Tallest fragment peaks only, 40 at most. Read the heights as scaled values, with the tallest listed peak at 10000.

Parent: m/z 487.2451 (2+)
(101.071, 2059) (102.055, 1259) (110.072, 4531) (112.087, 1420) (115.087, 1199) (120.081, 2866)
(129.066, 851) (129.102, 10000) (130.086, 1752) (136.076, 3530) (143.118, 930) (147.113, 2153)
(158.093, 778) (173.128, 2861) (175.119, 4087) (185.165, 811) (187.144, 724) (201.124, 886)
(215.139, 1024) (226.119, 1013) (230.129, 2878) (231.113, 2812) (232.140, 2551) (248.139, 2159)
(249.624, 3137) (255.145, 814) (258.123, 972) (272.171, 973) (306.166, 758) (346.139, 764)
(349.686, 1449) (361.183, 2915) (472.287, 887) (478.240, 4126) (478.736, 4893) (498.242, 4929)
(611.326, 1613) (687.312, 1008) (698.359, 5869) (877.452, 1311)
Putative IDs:
* QFSLHEGR (prob. 0.99)
Calculated mass: 972.4777 Da | Share of listed intensity explained: 62% | Cleavages seen: 6 of 7 | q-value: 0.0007 | From protein: Cingulin-like protein 1 (Cgnl1, Q6AW69) | Position in protein: 120-127 | Observed mass: 972.476 Da | Stretches of unproven order: Q1-F2
Labelled peaks: y1 (175.119) | y2 (232.140) | y3 (361.183) | y4 (498.242) | y4^2+ (249.624) | y5 (611.326) | y5^2+ (306.166) | y6 (698.359) | y6^2+ (349.686) | y1-NH3 (158.093) | b2-H2O (258.123) | b3-NH3 (346.139) | a1 (101.071) | a2 (248.139) | parent-H2O^2+ (478.240) | parent-NH3^2+ (478.736) | internal-SL-CO (173.128) | internal-SL (201.124) | immonium E (102.055) | immonium H (110.072) | immonium R-NH3 (112.087) | immonium F (120.081)

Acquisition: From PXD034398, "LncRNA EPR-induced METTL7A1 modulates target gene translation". The biological source of the sample is Mus musculus. The sample was digested using trypsin. Recorded on Q Exactive.